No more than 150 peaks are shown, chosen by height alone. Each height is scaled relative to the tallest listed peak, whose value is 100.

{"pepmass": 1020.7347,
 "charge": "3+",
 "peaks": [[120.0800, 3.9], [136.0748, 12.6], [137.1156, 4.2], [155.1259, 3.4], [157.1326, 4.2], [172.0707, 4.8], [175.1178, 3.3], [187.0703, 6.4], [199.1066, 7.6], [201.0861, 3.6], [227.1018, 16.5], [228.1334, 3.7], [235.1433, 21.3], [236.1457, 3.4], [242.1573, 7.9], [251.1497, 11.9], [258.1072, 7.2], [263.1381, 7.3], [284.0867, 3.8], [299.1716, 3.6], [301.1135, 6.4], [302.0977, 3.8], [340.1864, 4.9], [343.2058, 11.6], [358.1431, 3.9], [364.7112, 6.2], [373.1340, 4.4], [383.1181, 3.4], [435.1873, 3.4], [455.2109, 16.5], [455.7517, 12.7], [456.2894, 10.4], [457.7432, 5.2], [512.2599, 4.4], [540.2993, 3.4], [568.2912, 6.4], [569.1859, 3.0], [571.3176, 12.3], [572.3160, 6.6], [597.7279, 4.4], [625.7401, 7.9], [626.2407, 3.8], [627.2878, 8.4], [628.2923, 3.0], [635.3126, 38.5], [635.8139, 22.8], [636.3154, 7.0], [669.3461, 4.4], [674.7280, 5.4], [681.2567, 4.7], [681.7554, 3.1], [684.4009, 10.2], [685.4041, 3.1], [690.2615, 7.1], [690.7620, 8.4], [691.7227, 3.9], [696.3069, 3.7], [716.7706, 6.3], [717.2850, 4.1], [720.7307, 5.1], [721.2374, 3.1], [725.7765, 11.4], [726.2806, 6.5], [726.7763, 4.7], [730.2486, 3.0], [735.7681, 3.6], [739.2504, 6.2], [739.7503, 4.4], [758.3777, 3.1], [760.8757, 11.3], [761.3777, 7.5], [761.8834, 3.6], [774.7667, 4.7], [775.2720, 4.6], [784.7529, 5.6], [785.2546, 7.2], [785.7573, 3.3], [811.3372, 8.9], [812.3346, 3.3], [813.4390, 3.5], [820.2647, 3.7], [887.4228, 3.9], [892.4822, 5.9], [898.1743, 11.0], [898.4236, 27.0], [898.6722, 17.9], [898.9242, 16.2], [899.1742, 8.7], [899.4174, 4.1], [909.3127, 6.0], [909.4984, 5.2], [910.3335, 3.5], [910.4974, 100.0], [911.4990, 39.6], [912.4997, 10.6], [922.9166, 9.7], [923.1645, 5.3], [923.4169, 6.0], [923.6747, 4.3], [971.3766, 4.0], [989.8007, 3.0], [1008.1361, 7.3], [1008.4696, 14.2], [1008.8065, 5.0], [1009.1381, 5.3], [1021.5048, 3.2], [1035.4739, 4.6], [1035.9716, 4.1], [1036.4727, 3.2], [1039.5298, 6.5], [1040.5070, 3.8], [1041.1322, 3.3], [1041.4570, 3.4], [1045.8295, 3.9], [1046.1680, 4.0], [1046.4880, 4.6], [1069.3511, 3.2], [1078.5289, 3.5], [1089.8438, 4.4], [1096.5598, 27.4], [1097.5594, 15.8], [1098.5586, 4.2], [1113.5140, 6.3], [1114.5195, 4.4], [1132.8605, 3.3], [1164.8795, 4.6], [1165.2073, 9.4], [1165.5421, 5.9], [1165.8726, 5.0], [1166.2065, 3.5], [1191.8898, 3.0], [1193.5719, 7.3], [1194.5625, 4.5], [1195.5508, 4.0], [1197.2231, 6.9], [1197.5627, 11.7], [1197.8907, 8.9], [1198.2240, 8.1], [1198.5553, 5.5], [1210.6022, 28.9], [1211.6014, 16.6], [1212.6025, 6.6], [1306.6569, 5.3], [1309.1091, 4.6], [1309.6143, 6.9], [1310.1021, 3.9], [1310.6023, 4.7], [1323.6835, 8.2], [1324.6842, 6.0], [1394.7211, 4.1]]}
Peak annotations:
910.4974 → y8
911.4990 → y8 13C
1210.6022 → y11
1096.5598 → y10
1211.6014 → y11 13C
227.1018 → int(EP)
455.2109 → int(PELD)
1097.5594 → y10 13C
455.7517 → y8++
571.3176 → y5
251.1497 → b2
343.2058 → y3
912.4997 → y8 13C2
456.2894 → y4
684.4009 → y6
811.3372 → b8-H3PO4
627.2878 → b6
1323.6835 → y12
242.1573 → y2
199.1066 → int(EP-CO)
1193.5719 → y11-NH3
785.2546 → b14-H3PO4++ 13C
258.1072 → int(GEA)
572.3160 → y5 13C
1212.6025 → y11 13C2
1039.5298 → y9
568.2912 → int(PELDL)
187.0703 → int(GE)
301.1135 → int(NGE)
1324.6842 → y12 13C
909.3127 → b8
892.4822 → y8-H2O
784.7529 → b14-H3PO4++
1306.6569 → y12-NH3
340.1864 → int(PEL)
172.0707 → int(NG)
1194.5625 → y11-NH3 13C
512.2599 → b5
669.3461 → int(PELDLT)
373.1340 → int(DGEA)
137.1156 → y1-H2O
1098.5586 → y10 13C2
1394.7211 → y13
1195.5508 → y11-NH3 13C2
691.7227 → b12-H3PO4++
120.0800 → Imm-F
302.0977 → int(EDG)
284.0867 → int(EDG-H2O)
228.1334 → int(LN)
820.2647 → b15-H3PO4++
696.3069 → b7-H3PO4
201.0861 → int(EA)
299.1716 → int(ALN)
813.4390 → y7
155.1259 → y1
812.3346 → b8-H3PO4 13C
785.7573 → b14-H3PO4++ 13C2
1069.3511 → b9
685.4041 → y6 13C
628.2923 → b6 13C
ID: LHGGFDS[+79.9663]DC[+57.0215]S[+79.9663]EDGEALNGEPELDLTSK[+8.0142] [99%]
Chemical formula: C113[13C]6H184N30[15N]2O56P2S | Calculated mass: 3059.1872 Da | Mass error: -1.6 ppm | Explained intensity: 49% | Backbone bonds with an ion: 18 of 26 | Protein's organism: Homo sapiens | Precursor neutral mass: 3059.182 Da

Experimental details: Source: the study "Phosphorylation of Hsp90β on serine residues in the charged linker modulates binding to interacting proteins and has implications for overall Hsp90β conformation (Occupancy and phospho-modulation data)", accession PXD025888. Sampled organism(s): Homo sapiens. For these measurements the instrument was Orbitrap Fusion.